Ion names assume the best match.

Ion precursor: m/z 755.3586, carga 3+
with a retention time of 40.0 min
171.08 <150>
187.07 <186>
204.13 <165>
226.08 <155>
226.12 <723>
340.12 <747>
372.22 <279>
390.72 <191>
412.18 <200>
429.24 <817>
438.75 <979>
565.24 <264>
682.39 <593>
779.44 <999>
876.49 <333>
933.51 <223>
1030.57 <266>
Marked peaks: 171.08 [int P[Oxidation]G], 187.07 [b2], 204.13 [y2], 226.12 [int GPA], 340.12 [b4-H2O], 372.22 [y4], 412.18 [int P[Oxidation]GAP[Oxidation]G], 429.24 [y5], 438.75 [y10++], 682.39 [y8], 779.44 [y9], 876.49 [y10], 933.51 [y11], 1030.57 [y12]
Top hit: GENGSP[Oxidation]GAP[Oxidation]GAP[Oxidation]GHPGPPGPVGPAGK, doubtful

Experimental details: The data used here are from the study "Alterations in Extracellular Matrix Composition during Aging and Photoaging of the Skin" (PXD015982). The sample under study is from Homo sapiens. The sample: material: skin, forearm (sun-exposed); extract: insoluble ECM fraction (CNBr digest). Enzyme: trypsin. MS instrument: LTQ Orbitrap Velos.